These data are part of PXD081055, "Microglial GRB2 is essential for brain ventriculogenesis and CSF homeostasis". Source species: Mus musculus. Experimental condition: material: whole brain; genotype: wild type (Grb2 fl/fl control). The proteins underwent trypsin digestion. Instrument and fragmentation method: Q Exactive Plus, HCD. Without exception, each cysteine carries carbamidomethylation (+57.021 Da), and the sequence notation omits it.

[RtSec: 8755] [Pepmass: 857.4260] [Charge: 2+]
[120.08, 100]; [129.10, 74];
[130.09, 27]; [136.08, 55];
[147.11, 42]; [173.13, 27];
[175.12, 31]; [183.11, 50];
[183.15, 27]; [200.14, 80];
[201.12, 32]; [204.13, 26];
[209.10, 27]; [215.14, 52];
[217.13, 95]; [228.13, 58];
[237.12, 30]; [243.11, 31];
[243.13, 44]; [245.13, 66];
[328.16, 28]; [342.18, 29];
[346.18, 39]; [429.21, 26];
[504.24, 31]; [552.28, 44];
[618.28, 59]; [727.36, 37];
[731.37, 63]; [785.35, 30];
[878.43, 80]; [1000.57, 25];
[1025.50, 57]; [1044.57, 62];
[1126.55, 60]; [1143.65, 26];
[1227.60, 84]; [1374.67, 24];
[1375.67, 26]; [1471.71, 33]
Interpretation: IEPFTTFFLNANDGK
Confidence in the match: high
PTMs: none | Calculated monoisotopic mass: 1712.8410 Da | Precursor mass error: -2.1 ppm | Share of listed intensity explained: 70% | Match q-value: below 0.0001 | Species: Mus musculus
Peak assignments: 120.08: Imm-F, 129.10: y1-H2O, 130.09: y1-NH3, 147.11: y1, 200.14: int LN-CO, 204.13: y2, 215.14: a2, 217.13: int PF-CO, 228.13: int LN, 243.13: b2, 245.13: int PF, 328.16: int PFT-H2O, 346.18: int PFT, 504.24: y5, 618.28: y6, 727.36: y13-H2O^2+, 731.37: y7, 878.43: y8, 1025.50: y9, 1126.55: y10, 1227.60: y11, 1374.67: y12, 1375.67: y12 isotope, 1471.71: y13